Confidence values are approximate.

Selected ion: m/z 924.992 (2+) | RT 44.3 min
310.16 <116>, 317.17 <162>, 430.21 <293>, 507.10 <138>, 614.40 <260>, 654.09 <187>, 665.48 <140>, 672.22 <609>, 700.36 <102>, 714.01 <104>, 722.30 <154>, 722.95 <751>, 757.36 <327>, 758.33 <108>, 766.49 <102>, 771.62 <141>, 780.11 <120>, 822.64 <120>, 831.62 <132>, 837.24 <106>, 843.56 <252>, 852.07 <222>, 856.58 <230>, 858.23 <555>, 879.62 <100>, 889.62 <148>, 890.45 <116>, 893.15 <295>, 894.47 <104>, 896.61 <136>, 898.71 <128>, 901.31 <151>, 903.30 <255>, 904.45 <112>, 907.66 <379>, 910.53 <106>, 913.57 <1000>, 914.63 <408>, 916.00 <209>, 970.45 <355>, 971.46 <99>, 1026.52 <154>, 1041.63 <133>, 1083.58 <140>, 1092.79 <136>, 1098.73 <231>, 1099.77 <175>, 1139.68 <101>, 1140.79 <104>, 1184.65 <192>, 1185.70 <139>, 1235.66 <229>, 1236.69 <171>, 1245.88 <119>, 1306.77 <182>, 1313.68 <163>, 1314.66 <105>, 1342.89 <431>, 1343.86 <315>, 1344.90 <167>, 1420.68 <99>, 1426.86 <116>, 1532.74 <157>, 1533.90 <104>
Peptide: [+27.9949]-YVDTPFGKPSDALILGK
Confidence in the match: 0.60
Runners-up: none of these [0.40]
Neutral mass: 1847.969 Da
Annotation: y(3) (317.17); y(4) (430.21); b(4) (507.10); y(6) (614.40); b(12)++ (654.09); y(13)++ (672.22); y(15)++ (780.11); y(9)-NH3 (896.61); y(9) (913.57); y(9) iso1 (914.63); precursor-H2O++ (916.00); y(10) (1041.63); y(11) (1098.73); y(11) iso1 (1099.77); b(11) (1235.66); b(11) iso1 (1236.69); y(12) (1245.88); b(12) (1306.77); y(13) (1342.89); y(13) iso1 (1343.86); y(14)-NH3 (1426.86); b(14) (1532.74); b(14) iso1 (1533.90)

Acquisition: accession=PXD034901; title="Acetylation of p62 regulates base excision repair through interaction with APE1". This sample is of Homo sapiens origin. The sample: material: cells; genotype: Flag-p62 K264Q (acetylation-mimic) expression; treatment: pull-down bait Flag-p62-K264Q; extract: Flag-M2 affinity purification. Digest: trypsin. Fragment spectra were generated by CID and measured on LTQ Orbitrap Elite. Fragment masses are of low resolution, good to about 0.5 m/z.